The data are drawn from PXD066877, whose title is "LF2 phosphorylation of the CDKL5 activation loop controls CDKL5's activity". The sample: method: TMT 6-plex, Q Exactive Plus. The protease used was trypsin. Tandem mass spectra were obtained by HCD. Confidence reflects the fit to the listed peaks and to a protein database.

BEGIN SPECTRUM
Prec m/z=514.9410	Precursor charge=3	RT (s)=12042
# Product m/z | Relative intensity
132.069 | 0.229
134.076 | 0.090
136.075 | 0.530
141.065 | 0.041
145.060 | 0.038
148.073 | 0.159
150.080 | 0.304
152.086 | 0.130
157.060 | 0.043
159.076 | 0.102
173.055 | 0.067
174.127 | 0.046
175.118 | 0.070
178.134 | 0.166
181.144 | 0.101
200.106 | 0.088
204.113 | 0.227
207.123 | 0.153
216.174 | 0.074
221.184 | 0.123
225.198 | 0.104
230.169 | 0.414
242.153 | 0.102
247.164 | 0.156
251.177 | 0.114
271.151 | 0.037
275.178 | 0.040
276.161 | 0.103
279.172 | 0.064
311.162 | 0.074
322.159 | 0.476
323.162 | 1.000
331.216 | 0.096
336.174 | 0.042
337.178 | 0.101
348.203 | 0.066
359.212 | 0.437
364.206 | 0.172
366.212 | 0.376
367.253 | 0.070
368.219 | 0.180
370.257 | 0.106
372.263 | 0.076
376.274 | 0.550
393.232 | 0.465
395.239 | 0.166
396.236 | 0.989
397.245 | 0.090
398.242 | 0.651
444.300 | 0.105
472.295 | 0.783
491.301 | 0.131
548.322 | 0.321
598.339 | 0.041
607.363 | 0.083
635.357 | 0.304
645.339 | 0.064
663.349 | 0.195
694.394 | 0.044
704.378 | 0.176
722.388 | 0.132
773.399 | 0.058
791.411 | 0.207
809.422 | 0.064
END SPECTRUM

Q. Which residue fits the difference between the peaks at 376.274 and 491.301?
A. Observed difference: 115.027. Matching residue: aspartate (D). Residue mass: 115.027.

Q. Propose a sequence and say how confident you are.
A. {"(tmt)-ELYSSADGDK(tmt)": "99%"}

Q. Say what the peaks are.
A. 376.274 -> y1 | 491.301 -> y2 | 548.322 -> y3 | 663.349 -> y4 | 359.212 -> b1 | 472.295 -> b2 | 635.357 -> b3 | 722.388 -> b4 | 809.422 -> b5 | 645.339 -> y4-18 | 704.378 -> b4-18 | 791.411 -> b5-18 | 331.216 -> a1 | 444.300 -> a2 | 607.363 -> a3 | 694.394 -> a4 | 136.075 -> Imm-Y | 230.169 -> cleaved tag

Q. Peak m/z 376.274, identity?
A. What appears at m/z 376.274 is y1, namely the last residue (K), charge 1+.